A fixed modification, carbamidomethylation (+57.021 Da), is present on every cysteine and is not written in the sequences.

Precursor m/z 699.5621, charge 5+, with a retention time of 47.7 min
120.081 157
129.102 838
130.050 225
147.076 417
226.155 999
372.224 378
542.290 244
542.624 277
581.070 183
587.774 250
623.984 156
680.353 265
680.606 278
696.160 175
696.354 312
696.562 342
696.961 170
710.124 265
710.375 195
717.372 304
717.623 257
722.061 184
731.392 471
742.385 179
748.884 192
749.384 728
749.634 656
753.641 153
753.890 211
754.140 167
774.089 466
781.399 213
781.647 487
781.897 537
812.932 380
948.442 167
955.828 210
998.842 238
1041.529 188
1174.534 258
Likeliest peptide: DEWRPAERVTQKKPKDNLKPEGDFEQPKQ
Conf.: fairly confident
PTMs: none
Calculated mass: 3492.7750 Da
Precursor error: -0.2 ppm
Bonds covered: 9 of 28
Measured neutral mass: 3492.774 Da
Labelled peaks: 731.392 b18^3 | 774.089 b19^3 | 147.076 y1 | 812.932 b13^2 | 372.224 y3 | 542.624 b13^3 M+1 | 1174.534 y10 | 587.774 y10^2 | 542.290 b13^3 | 998.842 b25^3 | 130.050 y1-17 | 955.828 b24^3 | 748.884 b12^2 | 1041.529 b26^3 | 696.160 precursor-17^5 | 948.442 y8 | 120.081 Imm-F | 623.984 y16^3

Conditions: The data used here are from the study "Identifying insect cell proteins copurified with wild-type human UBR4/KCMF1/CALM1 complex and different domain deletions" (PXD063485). Organism(s): Trichoplusia ni. Sample conditions: strain: High Five cells; material: purified recombinant human UBR4/KCMF1/CALM1 complex with copurified insect proteins; extract: HisTrap affinity and size-exclusion purification. Digest: Asp-N. Instrument = Orbitrap Exploris 480; fragmentation = HCD.